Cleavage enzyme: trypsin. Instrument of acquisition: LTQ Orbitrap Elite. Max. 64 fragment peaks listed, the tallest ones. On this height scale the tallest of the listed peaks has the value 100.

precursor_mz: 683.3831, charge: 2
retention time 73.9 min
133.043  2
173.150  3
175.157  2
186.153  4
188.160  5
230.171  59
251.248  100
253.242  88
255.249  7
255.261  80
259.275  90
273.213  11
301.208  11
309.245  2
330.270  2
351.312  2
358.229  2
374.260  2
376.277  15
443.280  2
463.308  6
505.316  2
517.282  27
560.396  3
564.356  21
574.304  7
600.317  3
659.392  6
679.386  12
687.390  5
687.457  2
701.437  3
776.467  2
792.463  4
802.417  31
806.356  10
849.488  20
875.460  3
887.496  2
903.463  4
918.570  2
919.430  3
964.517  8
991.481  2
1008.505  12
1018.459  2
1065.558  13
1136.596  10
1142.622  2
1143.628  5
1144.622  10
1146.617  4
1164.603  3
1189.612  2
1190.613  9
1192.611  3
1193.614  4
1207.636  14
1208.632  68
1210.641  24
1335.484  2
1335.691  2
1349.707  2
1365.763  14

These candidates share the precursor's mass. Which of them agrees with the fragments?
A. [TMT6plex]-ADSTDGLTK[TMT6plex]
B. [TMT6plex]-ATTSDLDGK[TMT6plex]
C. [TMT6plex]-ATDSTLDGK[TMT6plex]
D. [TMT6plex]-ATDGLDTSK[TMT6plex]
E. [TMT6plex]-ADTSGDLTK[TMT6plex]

D
Ion types: b and y; matched: 3 for A, 4 for B, 6 for C, 14 for D and 5 for E.

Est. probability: 0.99
Ions assigned:
m/z 230.171: whole tag
m/z 273.213: a1
m/z 301.208: b1
m/z 374.260: a2
m/z 376.277: y1
m/z 463.308: y2
m/z 517.282: b3
m/z 564.356: y3
m/z 574.304: b4
m/z 659.392: a5
m/z 679.386: y4
m/z 687.390: b5
m/z 792.463: y5
m/z 802.417: b6
m/z 849.488: y6
m/z 903.463: b7
m/z 964.517: y7
m/z 1065.558: y8
m/z 1365.763: p